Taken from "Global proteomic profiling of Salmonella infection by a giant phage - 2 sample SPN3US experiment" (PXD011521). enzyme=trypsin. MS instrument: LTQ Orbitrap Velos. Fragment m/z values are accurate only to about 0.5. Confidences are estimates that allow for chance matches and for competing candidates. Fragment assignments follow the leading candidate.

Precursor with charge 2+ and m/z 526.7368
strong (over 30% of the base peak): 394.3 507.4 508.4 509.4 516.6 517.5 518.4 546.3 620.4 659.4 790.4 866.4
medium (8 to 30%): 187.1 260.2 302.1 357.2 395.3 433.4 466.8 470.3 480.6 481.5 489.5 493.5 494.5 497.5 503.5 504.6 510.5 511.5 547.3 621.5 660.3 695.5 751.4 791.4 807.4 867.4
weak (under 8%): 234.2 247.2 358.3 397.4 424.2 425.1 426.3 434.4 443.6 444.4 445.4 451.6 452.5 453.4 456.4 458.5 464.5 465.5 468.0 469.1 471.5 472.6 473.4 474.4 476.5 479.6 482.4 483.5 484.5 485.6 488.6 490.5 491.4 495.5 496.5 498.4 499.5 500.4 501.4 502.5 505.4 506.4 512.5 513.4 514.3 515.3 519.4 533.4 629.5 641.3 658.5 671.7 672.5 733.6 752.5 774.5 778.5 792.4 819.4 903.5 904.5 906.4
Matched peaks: b2 187.1; y2 234.2; b3 302.1; y3 394.3; y3+i 395.3; y4 507.4; precursor-H2O(2+) 517.5; b5 546.3; b5+i 547.3; y5 620.4; y5+i 621.5; b6-H2O 641.3; b6 659.4; b6+i 660.3; y6 751.4; y6+i 752.5; b7 819.4; y7 866.4; y7+i 867.4; b8 906.4
Proposed peptide: GEDMLIC[Carbamidomethyl]SK (almost certain)
Monoisotopic mass: 1051.4678 Da